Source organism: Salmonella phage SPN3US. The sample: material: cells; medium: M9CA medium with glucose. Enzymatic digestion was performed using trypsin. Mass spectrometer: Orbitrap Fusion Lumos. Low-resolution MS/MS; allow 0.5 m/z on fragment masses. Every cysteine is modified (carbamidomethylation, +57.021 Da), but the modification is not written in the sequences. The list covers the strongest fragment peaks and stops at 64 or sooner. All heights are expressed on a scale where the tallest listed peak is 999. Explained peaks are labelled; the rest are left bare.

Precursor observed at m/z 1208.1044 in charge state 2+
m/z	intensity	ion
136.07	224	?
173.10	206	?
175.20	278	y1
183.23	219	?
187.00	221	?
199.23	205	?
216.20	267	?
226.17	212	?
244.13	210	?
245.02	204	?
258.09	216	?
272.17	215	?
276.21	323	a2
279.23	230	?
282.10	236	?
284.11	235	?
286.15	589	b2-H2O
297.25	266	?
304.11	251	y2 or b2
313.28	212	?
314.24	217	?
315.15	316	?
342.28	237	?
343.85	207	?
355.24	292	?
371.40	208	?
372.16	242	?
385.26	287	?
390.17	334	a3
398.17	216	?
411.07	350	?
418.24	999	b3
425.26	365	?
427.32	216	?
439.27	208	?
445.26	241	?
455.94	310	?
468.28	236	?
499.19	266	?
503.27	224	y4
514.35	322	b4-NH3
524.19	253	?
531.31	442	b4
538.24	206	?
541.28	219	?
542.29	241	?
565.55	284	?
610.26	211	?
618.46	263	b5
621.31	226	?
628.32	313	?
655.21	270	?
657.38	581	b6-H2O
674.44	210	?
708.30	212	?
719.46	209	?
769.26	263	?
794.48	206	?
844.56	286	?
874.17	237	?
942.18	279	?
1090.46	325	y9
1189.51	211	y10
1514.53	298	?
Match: (ac)-NFNLSGLLPEVVESIEEQAER - 85%
Mods: acetylation on the N-terminus
Elemental formula: C105H167N27O38
Mass error: -0.9 ppm
Intensity explained: 29%
Bond coverage: 7 of 20
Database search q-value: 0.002